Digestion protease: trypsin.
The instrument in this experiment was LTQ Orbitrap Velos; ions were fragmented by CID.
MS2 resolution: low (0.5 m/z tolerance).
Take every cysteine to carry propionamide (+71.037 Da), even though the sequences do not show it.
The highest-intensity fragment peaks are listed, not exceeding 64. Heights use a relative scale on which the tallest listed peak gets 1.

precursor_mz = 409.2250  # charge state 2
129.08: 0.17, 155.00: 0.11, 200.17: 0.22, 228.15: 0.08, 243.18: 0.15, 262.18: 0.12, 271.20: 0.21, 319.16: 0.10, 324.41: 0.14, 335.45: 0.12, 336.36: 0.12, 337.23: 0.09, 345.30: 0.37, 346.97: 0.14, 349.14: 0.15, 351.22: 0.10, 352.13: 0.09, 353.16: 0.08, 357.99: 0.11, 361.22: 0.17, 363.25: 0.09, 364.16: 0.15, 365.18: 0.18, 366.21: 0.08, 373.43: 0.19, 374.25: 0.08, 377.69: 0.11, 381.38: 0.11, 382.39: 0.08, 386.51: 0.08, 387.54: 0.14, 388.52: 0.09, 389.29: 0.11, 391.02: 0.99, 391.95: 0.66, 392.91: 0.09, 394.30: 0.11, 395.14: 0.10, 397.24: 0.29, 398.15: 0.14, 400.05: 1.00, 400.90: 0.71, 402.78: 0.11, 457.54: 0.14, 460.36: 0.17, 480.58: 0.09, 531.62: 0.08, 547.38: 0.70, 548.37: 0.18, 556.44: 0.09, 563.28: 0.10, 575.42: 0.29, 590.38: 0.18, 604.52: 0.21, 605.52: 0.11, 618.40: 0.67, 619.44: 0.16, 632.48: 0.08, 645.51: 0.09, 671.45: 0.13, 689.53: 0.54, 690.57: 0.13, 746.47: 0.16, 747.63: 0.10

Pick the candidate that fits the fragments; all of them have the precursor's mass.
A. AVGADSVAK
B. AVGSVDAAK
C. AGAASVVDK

C - AGAASVVDK. Matched b and y ions: 6 for A, 6 for B and 16 for C.

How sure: 0.99
What each peak is: 262.18 = y2, 361.22 = y3, 460.36 = y4, 547.38 = y5, 618.40 = y6, 689.53 = y7, 345.30 = y7^2+, 746.47 = y8, 129.08 = b2, 200.17 = b3, 271.20 = b4, 556.44 = b7, 671.45 = b8 or y7-H2O, 400.05 = precursor-H2O^2+, 548.37 = y5 isotope, 619.44 = y6 isotope, 690.57 = y7 isotope, 747.63 = y8 isotope